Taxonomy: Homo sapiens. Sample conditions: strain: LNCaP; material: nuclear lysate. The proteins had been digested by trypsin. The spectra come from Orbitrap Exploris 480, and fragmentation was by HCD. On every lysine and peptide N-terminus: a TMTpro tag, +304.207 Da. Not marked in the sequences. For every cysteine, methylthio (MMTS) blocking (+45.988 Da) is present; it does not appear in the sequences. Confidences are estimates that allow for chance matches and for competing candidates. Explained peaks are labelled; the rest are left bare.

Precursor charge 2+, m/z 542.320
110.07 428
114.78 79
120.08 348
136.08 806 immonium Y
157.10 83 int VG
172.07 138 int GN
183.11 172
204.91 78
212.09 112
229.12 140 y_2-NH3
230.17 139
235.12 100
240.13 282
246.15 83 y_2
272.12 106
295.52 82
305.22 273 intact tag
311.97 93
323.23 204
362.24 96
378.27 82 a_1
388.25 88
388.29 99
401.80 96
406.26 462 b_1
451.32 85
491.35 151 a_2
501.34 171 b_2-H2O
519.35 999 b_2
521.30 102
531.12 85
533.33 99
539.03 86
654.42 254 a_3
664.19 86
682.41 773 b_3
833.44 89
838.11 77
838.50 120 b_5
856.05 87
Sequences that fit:
1) TLYVGNL	0.85
Chemical formula: C44[13C]7H83N9[15N]2O14
Monoisotopic mass: 1082.6297 Da
Intensity explained: 57%
Backbone bonds with an ion: 4 of 6
Observed mass: 1082.625 Da
Stretches of unproven order: V4-G5, N6-L7